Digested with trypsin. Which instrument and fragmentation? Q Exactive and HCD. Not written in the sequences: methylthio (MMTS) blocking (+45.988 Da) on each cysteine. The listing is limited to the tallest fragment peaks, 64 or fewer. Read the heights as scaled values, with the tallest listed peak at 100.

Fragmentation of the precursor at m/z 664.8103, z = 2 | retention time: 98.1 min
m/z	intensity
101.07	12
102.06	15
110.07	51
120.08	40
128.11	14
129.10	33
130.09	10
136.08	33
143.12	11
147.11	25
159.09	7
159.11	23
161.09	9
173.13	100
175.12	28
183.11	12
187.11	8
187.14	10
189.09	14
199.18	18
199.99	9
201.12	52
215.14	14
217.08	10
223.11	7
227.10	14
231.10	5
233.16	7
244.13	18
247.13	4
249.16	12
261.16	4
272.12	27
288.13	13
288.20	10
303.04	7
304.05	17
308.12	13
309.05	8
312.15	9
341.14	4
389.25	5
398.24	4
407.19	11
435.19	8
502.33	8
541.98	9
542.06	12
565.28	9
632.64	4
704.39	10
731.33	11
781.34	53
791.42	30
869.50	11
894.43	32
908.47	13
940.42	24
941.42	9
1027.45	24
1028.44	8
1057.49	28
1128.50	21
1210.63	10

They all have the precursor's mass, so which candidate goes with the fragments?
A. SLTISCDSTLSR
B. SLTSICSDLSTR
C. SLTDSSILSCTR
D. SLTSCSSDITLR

D, peptide SLTSCSSDITLR. Per candidate, the matched b and y ions number 4 for A, 5 for B, 4 for C and 10 for D.

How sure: 99%
Peak identities:
173.13 a2
175.12 y1
183.11 b2-H2O
201.12 b2
288.20 y2
389.25 y3
502.33 y4
704.39 y6
791.42 y7
940.42 y8
1027.45 y9
1128.50 y10